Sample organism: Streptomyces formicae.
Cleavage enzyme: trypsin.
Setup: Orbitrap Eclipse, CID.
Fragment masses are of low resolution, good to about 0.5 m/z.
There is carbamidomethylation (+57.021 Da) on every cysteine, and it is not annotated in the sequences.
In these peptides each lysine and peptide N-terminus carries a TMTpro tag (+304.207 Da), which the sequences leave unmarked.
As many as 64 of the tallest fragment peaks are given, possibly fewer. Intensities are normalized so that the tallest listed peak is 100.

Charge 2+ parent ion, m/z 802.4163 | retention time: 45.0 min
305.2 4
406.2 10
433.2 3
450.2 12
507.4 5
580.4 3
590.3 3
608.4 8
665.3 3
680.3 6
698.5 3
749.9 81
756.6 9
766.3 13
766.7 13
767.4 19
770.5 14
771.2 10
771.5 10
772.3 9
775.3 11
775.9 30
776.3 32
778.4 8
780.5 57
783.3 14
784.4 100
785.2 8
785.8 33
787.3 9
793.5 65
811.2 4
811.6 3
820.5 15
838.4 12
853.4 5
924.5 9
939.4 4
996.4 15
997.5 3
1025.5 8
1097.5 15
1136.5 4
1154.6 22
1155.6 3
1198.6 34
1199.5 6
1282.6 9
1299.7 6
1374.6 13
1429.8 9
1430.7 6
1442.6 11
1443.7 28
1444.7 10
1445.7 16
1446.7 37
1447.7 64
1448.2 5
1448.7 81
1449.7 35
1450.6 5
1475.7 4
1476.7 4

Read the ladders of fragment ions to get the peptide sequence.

The precursor has m/z 802.4163 and charge 2+, which gives a neutral mass of 1602.818 Da.

y ions: C-terminus first, starting mass water plus a proton (19.018):
y(n) 450.2: +431.2 = a gap, left open
y(n) 680.3: +230.1 = a gap (could be D + D, or E + T, or M + V, in either order)
y(n) 838.4: +158.1 = a gap (could be A + S, or G + T, in either order)
y(n) 939.4: +101.0 = T
y(n) 996.4: +57.0 = G
y(n) 1097.5: +101.1 = T
y(n) 1198.6: +101.1 = T
Intact peptide (MH+) less the final y ion: 405.2 = T with the terminal +304.21

For the b series, read from the N-terminus and start from a proton (1.007):
b1 406.2: +405.2 = T with the terminal +304.21
b2 507.4: +101.2 = T
b3 608.4: +101.0 = T
b4 665.3: +56.9 = G
b5 766.3: +101.0 = T
b6 853.4: +87.1 = S
b7 924.5: +71.1 = A
b8 1025.5: +101.0 = T
b9 1154.6: +129.1 = E
b10 1282.6: +128.0 = Q
b11 1429.8: +147.2 = F
Step from the final b ion to the whole peptide (MH+ - H2O): 156.0 = R

The matched peptide reads TTTGTSATEQFR and has a calculated mass of 1602.817 Da.

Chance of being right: 99%
Peak labels:
  305.2 y2-17
  406.2 b1
  433.2 y3-17
  450.2 y3
  507.4 b2
  580.4 a3
  590.3 b3-18
  608.4 b3
  665.3 b4
  680.3 y5
  766.3 b5
  793.5 p-18(2+)
  838.4 y7
  853.4 b6
  924.5 b7
  939.4 y8
  996.4 y9
  1025.5 b8
  1097.5 y10
  1136.5 b9-18
  1154.6 b9
  1155.6 b9 M+1
  1198.6 y11
  1199.5 y11 M+1
  1282.6 b10
  1429.8 b11
  1430.7 b11 M+1